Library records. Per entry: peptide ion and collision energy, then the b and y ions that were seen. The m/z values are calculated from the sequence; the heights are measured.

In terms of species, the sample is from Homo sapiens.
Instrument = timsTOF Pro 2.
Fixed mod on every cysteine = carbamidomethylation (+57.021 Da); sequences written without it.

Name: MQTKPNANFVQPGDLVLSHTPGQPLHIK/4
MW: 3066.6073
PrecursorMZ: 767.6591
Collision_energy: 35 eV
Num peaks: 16
397.2558 619 y3
443.2160 419 b8++
516.7502 419 b9++
566.2844 114 b10++
607.3926 124 y5
664.3777 105 y12++
713.9119 371 y13++
735.4512 266 y6
771.3818 514 b7
856.4781 723 y16++
885.4247 999 b8
889.5254 428 y8
905.0045 676 y17++
969.0338 590 y18++
990.5731 495 y9
1127.6320 238 y10

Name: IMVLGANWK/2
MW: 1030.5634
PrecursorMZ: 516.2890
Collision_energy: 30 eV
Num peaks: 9
333.1921 351 y2
344.2002 527 b3
447.2350 120 y3
514.3058 92 b5
518.2722 278 y4
575.2936 231 y5
688.3777 999 y6
787.4461 250 y7
918.4866 426 y8

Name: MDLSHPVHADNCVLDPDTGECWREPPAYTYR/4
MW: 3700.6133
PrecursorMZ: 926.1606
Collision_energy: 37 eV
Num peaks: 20
459.2185 472 b8++
552.2505 472 b10++
584.2497 999 b5
609.2720 309 b11++
673.3304 91 y5
681.3025 245 b6
689.2874 236 b12++
738.8215 663 b13++
770.3832 300 y6
780.3709 363 b7
795.3636 218 b14++
814.3698 436 y12++
852.8771 345 b15++
893.4043 191 y14++
917.4298 390 b8
999.4442 527 y16++
1056.9576 182 y17++
1103.4939 109 b10
1113.4996 636 y18++
1163.0338 254 y19++

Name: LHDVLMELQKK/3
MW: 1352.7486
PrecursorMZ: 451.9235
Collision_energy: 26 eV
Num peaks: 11
251.1503 239 b2
275.2078 312 y2
366.1772 780 b3
403.2664 219 y3
465.2456 999 b4
516.3504 219 y4
578.3297 239 b5
645.3930 479 y5
709.3702 510 b6
776.4335 593 y6
889.5176 270 y7

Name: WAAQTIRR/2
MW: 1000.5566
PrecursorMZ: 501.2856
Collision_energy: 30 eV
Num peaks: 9
258.1237 372 b2
329.1608 809 b3
444.3041 539 y3
457.2194 153 b4
545.3518 860 y4
673.4104 262 y5
744.4475 999 y6
815.4846 401 y7
827.4523 357 b7

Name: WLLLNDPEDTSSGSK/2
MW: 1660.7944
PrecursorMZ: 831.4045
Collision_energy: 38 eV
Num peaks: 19
291.1663 415 y3
300.1707 863 b2
378.1983 292 y4
413.2547 911 b3
465.2303 75 y5
526.3388 415 b4
566.2780 421 y6
640.3817 306 b5
681.3050 428 y7
755.4086 333 b6
810.3476 184 y8
907.4003 564 y9
1022.4272 170 y10
1096.5310 190 b9
1136.4702 999 y11
1249.5543 578 y12
1284.6107 156 b11
1362.6383 428 y13
1475.7224 82 y14

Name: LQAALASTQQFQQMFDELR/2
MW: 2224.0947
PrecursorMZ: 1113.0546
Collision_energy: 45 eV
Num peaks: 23
242.1499 719 b2
313.1870 547 b3
384.2242 297 b4
417.2456 125 y3
497.3082 380 b5
532.2725 291 y4
568.3453 999 b6
655.3774 280 b7
679.3409 464 y5
810.3815 65 y6
884.4836 280 b9
938.4400 196 y7
1012.5422 125 b10
1066.4987 577 y8
1159.6106 285 b11
1213.5670 71 y9
1287.6692 59 b12
1341.6256 244 y10
1415.7278 59 b13
1469.6842 143 y11
1546.7682 65 b14
1657.7639 59 y13
1693.8367 71 b15

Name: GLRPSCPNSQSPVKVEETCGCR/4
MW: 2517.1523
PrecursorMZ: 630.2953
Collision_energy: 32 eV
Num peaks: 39
276.6045 434 y4++
327.1283 144 y5++
327.2139 540 b3
335.1496 79 y2
336.1683 120 b6++
384.6947 376 b7++
392.1711 188 y3
424.2667 144 b4
441.7162 161 b8++
456.1709 215 y7++
485.2322 342 b9++
511.2987 287 b5
552.2017 465 y4
569.7526 564 y9++
592.7775 188 b11++
619.2868 212 y10++
641.3038 157 b12++
653.2494 267 y5
667.8132 370 y11++
671.3293 999 b6
711.3292 688 y12++
768.3821 38 b7
775.3585 246 y13++
782.2920 192 y6
818.8745 335 y14++
868.9410 34 b16++
875.8960 161 y15++
882.4250 527 b8
911.3346 349 y7
924.4224 34 y16++
933.4623 89 b17++
969.4571 263 b9
1010.4030 346 y8
1097.5156 116 b10
1138.4979 236 y9
1184.5477 48 b11
1237.5664 205 y10
1334.6191 79 y11
1421.6511 236 y12

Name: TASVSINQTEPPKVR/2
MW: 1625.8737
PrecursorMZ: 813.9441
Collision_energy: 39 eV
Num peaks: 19
260.1241 75 b3
359.1925 224 b4
402.2823 156 y3
446.2245 360 b5
499.3351 265 y4
559.3086 163 b6
596.3879 999 y5
673.3515 163 b7
725.4304 184 y6
801.4101 75 b8
826.4781 143 y7
954.5367 367 y8
1031.5004 190 b10
1068.5796 639 y9
1181.6637 170 y10
1268.6957 68 y11
1353.7009 163 b13
1367.7642 272 y12
1454.7961 353 y13

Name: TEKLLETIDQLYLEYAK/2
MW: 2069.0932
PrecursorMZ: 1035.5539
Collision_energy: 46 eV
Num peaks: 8
381.2133 716 y3
472.2766 999 b4
585.3607 396 b5
623.3399 226 y5
714.4033 547 b6
899.4873 189 y7
1142.5729 189 y9
1356.7046 189 y11

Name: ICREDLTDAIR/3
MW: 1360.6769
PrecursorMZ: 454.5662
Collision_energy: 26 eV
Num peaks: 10
337.6500 616 b5++
359.2401 162 y3
474.2671 480 y4
544.7884 266 y9++
575.3148 500 y5
624.8037 999 y10++
674.2927 668 b5
688.3988 292 y6
803.4258 84 y7
932.4683 305 y8

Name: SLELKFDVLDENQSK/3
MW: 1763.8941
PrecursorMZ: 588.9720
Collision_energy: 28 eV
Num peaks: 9
417.2238 583 b7++
443.2500 716 b4
476.2463 866 y4
605.2889 899 y5
661.8329 916 y11++
720.3159 749 y6
782.8963 999 y13++
833.4000 916 y7
1047.4952 450 y9

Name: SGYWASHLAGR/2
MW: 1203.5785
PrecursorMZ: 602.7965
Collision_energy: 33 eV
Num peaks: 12
303.1775 252 y3
308.1241 84 b3
416.2616 722 y4
494.2034 378 b4
553.3205 579 y5
565.2405 92 b5
640.3525 839 y6
652.2725 252 b6
711.3896 999 y7
789.3315 227 b7
897.4689 848 y8
1060.5323 546 y9